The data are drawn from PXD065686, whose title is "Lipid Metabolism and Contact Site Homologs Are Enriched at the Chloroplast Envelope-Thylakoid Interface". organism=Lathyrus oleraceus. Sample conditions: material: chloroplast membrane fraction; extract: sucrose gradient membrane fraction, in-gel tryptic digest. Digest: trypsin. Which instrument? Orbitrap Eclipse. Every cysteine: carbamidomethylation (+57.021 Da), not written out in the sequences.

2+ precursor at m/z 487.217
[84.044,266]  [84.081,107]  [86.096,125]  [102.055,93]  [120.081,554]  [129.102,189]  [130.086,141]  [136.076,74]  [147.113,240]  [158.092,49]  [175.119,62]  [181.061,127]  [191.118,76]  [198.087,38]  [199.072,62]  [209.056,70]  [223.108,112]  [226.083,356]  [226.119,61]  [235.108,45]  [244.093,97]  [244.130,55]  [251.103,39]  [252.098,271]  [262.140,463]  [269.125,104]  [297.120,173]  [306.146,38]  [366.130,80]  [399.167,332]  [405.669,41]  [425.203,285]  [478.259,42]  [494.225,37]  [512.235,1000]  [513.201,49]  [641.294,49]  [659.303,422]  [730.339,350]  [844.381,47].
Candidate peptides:
1) ENAFSYDK | firm
Modified residues: none
Monoisotopic mass: 972.4189 Da
Matched intensity: 79%
Bonds covered: 7 of 7
Peak annotations:
m/z 512.235: y4
m/z 120.081: imm. F
m/z 262.140: y2
m/z 659.303: y5
m/z 226.083: b2-H2O
m/z 730.339: y6
m/z 425.203: y3
m/z 84.044: imm. E-H2O
m/z 147.113: y1
m/z 129.102: y1-H2O
m/z 297.120: b3-H2O
m/z 130.086: y1-NH3
m/z 223.108: internal-SY-CO
m/z 84.081: imm. K-NH3
m/z 244.093: b2
m/z 102.055: a1
m/z 366.130: internal-SYD
m/z 136.076: imm. Y
m/z 244.130: y2-H2O
m/z 513.201: internal-FSYD
m/z 641.294: y5-H2O
m/z 844.381: y7
m/z 235.108: internal-FS
m/z 251.103: internal-SY
m/z 306.146: internal-AFS
m/z 494.225: y4-H2O